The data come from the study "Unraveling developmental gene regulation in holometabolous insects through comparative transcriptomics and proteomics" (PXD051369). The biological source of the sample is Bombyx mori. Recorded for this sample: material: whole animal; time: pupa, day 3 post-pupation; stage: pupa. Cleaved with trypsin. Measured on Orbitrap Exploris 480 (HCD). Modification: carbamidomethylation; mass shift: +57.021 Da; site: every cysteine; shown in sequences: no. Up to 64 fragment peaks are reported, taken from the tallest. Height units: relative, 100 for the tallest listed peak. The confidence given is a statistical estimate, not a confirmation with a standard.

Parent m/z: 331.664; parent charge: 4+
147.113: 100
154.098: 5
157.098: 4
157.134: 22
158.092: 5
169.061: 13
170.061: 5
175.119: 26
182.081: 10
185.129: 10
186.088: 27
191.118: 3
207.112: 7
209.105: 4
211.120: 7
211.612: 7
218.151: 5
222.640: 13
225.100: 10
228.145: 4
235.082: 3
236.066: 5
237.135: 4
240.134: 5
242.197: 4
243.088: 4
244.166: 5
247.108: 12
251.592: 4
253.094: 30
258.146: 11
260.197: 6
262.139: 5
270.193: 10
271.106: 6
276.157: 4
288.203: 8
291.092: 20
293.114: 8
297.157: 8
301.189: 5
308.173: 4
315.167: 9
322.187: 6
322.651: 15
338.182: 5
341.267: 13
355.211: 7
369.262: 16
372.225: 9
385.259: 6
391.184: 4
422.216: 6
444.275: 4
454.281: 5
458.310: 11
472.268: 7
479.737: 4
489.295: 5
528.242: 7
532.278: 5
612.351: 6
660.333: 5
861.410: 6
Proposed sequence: IDHPSFVHDEK
Probability correct: 0.99
Monoisotopic mass: 1322.6255 Da | Share of listed intensity explained: 23% | Bond coverage: 6 of 10 | Taxon: Bombyx mori | Observed mass: 1322.627 Da | Residues the ladder does not order: I1-H3, S5-V7
Peaks accounted for:
- 147.113: y(1)
- 258.146: y(2)-18
- 276.157: y(2)
- 338.182: a(3)
- 391.184: y(3)
- 479.737: y(8)^2+
- 528.242: y(4)
- 861.410: y(7)